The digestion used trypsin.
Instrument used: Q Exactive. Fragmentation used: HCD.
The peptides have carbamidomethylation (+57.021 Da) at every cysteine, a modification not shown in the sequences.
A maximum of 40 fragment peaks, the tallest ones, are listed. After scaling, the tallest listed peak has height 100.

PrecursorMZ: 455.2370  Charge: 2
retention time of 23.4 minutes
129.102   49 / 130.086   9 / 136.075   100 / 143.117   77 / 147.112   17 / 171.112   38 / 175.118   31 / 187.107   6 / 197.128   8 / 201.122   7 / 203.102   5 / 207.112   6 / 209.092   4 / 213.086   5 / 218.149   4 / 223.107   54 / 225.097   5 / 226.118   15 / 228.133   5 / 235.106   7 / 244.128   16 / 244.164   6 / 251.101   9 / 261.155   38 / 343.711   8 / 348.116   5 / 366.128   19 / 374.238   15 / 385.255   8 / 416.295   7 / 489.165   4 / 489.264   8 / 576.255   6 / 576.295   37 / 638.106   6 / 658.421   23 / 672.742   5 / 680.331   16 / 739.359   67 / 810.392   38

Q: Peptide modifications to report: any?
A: The answer is no.

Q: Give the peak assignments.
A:
mz,ion
129.102,y1-H2O
130.086,y1-NH3
136.075,imm Y
143.117,a2
147.112,y1
171.112,b2
207.112,internal AY-CO
223.107,internal YS-CO
228.133,internal LN
235.106,internal AY
244.128,y2-NH3
251.101,internal YS
261.155,y2
348.116,internal YSD-H2O
366.128,internal YSD
374.238,y3
489.264,y4
576.295,y5
739.359,y6
810.392,y7

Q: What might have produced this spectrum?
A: VAYSDLNK
Probability: 0.99
Also possible: none

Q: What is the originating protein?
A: Uncharacterized protein YKL063C (YKL063C, P35725), residues 53 to 60.